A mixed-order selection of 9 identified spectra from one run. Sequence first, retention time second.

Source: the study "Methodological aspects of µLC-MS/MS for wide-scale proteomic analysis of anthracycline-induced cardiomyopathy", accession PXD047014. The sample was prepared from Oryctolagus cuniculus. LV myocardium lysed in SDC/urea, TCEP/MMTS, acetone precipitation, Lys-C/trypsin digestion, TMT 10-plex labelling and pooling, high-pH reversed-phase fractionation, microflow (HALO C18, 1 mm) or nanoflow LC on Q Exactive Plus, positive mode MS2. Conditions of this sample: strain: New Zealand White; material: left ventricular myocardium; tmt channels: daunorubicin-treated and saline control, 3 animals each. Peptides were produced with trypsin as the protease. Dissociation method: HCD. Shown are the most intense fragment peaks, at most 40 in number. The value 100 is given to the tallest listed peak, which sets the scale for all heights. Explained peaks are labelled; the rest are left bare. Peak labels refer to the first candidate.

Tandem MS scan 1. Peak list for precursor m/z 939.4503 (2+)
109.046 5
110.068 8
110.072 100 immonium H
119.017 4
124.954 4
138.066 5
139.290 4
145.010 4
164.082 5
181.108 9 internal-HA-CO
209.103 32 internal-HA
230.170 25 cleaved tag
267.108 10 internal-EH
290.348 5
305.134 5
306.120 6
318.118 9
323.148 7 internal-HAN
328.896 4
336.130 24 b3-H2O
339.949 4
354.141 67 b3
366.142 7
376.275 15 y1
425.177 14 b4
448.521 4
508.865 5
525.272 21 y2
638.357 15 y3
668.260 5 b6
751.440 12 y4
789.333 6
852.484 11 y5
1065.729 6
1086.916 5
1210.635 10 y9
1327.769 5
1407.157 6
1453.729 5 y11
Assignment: SEHANEGDSVTLLC[Methylthio]K[TMT6plex] (99%)
tR = 59.0 min

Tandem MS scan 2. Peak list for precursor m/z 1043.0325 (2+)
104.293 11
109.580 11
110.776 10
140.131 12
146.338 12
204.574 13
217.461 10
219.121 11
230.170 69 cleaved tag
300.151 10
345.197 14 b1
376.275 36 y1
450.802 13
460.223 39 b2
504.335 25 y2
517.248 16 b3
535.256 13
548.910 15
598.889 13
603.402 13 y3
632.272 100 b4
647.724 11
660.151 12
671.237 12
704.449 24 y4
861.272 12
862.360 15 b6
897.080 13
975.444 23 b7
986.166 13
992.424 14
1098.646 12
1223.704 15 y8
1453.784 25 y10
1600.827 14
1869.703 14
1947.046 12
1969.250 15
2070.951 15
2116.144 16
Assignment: [TMT6plex]-DDGN[Deamidated]TEIWGYTVQK[TMT6plex] (99%)
tR = 64.1 min

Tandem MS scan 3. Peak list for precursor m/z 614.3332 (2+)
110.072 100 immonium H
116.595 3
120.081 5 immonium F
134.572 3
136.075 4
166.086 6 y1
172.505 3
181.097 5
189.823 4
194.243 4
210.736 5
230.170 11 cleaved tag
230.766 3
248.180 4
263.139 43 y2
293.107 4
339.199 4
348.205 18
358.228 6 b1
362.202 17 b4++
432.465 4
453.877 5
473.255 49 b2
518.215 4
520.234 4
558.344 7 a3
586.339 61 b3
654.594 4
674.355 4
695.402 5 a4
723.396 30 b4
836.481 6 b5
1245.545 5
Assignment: [TMT6plex]-QDLHLEPF (99%)
tR = 63.7 min

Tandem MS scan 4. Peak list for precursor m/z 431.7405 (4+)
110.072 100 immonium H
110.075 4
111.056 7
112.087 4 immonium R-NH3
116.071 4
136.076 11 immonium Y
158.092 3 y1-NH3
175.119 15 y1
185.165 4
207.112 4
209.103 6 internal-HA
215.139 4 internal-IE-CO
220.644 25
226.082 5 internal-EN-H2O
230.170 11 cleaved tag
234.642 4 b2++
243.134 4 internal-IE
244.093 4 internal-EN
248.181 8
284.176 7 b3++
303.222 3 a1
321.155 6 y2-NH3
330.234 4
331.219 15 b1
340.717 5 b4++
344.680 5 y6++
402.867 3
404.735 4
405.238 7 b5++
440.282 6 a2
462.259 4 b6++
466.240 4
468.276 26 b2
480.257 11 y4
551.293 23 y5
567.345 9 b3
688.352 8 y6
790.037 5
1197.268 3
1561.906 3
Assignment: [TMT6plex]-THVIENLHAAAYR (99%)
tR = 42.5 min

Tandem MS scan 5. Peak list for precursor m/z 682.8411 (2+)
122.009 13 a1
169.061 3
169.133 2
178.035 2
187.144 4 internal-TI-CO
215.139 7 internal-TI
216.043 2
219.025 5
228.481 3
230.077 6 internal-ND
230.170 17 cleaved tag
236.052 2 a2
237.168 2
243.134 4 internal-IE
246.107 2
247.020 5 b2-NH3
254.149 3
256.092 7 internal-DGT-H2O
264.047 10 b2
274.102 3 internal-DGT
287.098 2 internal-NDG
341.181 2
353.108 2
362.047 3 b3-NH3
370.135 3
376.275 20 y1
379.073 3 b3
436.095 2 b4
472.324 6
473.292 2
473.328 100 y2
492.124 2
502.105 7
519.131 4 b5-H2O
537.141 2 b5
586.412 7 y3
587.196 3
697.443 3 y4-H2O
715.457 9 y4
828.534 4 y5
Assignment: C[Methylthio]NDGTIEIPK[TMT6plex] (99%)
tR = 53.1 min

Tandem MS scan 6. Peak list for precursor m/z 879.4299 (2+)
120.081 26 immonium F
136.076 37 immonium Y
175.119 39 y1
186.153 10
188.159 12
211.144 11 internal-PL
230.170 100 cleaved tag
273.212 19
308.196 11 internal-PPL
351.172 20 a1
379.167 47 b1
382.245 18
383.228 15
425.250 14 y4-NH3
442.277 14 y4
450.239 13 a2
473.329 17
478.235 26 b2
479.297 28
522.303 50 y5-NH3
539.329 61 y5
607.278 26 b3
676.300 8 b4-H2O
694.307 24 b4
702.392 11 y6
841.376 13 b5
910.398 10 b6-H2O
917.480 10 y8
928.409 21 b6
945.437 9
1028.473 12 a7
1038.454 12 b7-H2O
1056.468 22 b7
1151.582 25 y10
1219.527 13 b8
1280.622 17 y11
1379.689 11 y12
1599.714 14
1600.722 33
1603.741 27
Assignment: [TMT6plex]-C[Methylthio]VESFSQYPPLGR (99%)
tR = 69.1 min

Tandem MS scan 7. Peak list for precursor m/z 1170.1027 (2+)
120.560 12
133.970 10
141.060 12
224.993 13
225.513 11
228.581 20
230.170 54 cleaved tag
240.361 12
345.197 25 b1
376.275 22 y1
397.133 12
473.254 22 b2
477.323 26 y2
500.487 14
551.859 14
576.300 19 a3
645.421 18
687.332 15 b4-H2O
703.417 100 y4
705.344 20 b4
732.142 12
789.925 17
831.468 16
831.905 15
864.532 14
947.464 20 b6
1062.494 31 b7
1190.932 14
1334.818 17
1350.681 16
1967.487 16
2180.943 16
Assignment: [TMT6plex]-DQMTIEDLNEAFPETK[TMT6plex] (99%)
tR = 73.6 min

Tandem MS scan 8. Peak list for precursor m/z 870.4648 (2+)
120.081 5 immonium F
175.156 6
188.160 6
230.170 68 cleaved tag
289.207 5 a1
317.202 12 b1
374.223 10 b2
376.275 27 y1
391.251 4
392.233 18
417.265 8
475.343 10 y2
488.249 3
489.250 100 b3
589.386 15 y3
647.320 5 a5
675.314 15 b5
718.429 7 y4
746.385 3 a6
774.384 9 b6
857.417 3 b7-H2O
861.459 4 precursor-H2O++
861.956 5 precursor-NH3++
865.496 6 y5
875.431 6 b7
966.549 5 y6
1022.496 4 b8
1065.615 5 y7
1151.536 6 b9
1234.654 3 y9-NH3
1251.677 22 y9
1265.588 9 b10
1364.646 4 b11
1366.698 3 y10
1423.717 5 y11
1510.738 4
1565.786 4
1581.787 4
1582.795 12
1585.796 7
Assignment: [TMT6plex]-SGN[Deamidated]GEVTFENVK[TMT6plex] (99%)
tR = 52.3 min

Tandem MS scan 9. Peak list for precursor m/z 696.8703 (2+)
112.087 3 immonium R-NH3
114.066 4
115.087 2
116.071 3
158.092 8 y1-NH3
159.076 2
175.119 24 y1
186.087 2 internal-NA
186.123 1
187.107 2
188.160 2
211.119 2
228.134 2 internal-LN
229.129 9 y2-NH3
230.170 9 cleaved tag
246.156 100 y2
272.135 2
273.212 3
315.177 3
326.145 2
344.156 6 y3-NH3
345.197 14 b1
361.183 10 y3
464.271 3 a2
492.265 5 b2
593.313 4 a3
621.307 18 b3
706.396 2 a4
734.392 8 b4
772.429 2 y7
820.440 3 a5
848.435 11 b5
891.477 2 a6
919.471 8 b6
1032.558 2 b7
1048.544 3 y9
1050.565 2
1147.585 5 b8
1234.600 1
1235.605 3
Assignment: [TMT6plex]-DFELNALN[Deamidated]AR (99%)
tR = 59.6 min